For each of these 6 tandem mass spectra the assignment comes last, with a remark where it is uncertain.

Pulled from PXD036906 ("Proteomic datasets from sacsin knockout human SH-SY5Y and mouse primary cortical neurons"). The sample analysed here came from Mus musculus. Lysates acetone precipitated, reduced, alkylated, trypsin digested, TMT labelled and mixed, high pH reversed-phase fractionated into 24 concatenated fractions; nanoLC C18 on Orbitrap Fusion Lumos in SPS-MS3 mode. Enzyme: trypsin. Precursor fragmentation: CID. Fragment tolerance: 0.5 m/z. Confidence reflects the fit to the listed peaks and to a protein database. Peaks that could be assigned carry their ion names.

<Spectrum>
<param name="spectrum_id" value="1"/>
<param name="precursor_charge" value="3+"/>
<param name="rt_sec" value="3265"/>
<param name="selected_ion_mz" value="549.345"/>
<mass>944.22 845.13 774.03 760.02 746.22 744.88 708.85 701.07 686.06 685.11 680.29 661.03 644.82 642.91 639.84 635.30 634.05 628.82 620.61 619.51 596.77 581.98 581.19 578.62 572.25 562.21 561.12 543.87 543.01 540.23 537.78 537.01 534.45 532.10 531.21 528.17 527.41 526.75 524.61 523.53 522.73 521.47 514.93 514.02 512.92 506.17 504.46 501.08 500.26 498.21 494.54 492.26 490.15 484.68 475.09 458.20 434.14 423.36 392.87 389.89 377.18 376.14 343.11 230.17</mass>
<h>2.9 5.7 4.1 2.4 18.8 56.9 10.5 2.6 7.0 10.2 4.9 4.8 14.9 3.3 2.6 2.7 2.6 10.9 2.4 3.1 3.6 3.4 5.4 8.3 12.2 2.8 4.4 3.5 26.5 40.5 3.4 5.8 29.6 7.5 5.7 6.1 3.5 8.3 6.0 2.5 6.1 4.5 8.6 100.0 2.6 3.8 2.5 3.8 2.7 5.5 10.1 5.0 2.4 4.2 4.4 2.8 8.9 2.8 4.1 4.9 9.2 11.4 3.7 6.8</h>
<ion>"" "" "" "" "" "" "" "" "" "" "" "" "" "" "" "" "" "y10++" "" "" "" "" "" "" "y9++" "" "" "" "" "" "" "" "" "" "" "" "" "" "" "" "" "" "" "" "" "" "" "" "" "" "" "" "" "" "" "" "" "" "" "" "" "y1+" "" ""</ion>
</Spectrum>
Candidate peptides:
* [TMT6plex]-C[Carbamidomethyl]LTGLAVGLRK[TMT6plex] (confidence 0.75)

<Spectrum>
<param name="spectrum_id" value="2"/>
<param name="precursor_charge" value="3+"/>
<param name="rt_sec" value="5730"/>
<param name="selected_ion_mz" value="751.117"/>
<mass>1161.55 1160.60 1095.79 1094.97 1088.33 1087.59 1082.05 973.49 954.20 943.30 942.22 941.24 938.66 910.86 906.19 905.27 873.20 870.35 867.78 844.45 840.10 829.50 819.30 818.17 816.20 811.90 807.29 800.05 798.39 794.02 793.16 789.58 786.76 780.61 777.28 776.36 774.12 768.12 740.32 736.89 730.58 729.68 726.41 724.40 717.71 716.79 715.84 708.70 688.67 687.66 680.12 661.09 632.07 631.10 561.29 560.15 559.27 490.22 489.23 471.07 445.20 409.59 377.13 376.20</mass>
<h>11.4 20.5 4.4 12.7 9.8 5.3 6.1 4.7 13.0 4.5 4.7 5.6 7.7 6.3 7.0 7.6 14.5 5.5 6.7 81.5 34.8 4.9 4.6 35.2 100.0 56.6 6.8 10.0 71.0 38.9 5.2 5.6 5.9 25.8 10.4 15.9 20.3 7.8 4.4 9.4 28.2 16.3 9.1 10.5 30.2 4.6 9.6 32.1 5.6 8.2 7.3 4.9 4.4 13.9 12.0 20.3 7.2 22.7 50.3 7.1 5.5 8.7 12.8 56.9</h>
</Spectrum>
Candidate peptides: unidentified

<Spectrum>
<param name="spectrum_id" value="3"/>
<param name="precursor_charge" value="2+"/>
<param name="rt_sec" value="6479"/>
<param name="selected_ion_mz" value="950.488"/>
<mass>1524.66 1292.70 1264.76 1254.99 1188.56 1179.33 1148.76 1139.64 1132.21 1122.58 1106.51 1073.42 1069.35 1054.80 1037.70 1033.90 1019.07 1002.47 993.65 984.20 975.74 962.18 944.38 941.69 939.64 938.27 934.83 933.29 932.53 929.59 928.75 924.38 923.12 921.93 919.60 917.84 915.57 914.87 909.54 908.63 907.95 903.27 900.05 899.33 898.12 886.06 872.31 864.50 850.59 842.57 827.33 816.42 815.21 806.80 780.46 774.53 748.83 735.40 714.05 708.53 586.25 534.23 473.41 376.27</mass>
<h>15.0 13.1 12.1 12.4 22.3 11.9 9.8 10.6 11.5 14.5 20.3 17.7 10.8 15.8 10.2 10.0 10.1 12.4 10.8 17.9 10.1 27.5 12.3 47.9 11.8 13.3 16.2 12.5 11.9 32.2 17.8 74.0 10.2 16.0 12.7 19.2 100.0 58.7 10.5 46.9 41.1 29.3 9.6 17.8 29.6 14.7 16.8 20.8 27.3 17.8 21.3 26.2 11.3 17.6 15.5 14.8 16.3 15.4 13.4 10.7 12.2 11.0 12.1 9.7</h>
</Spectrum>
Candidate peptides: no confident match

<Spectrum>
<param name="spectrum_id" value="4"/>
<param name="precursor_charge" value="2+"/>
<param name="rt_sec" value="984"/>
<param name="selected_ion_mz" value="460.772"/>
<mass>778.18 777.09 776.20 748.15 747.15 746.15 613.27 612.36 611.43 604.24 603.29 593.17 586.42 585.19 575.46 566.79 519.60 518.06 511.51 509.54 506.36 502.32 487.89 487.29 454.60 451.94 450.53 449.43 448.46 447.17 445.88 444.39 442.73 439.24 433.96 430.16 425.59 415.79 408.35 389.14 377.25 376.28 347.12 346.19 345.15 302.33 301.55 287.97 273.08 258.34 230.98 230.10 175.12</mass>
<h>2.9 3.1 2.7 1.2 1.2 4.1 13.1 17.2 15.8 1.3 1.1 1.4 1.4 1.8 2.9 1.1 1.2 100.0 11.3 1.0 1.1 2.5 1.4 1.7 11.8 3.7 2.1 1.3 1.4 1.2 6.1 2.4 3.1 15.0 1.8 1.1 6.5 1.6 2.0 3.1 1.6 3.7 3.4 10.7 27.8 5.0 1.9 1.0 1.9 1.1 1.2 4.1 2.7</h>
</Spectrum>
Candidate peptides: unidentified

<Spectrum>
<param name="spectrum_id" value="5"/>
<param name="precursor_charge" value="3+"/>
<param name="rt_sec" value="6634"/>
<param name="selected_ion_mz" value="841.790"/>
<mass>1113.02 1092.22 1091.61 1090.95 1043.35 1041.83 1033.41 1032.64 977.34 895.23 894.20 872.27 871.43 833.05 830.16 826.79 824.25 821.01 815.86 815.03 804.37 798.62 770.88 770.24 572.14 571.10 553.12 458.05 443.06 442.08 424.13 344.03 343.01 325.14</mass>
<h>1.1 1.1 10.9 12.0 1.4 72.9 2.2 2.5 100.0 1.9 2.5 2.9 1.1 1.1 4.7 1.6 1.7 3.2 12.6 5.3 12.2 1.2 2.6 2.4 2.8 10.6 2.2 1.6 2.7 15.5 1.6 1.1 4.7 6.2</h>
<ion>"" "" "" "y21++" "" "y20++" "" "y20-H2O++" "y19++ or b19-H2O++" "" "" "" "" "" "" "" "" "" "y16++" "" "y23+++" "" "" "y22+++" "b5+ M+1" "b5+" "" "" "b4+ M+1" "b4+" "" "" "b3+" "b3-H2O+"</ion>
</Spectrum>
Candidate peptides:
* [Acetyl]-ATQVEPLLPAGAPLLQAEEHGLAR (confidence 0.90)

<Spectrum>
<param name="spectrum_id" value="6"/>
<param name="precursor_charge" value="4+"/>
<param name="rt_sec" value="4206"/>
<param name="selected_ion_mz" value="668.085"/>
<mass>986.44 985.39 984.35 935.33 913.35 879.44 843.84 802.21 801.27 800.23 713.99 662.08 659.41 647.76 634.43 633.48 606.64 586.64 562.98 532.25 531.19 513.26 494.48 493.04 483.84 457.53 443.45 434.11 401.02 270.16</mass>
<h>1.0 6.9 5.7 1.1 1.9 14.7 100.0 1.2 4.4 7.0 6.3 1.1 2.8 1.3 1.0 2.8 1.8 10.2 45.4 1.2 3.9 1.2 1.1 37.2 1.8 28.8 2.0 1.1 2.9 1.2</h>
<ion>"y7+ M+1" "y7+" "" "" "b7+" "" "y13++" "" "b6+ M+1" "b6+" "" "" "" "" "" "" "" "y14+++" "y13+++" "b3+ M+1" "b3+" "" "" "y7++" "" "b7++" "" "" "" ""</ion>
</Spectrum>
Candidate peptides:
* [TMT6plex]-EATPGDIAPYTIPEEDRHC[Carbamidomethyl]IR (confidence 0.90)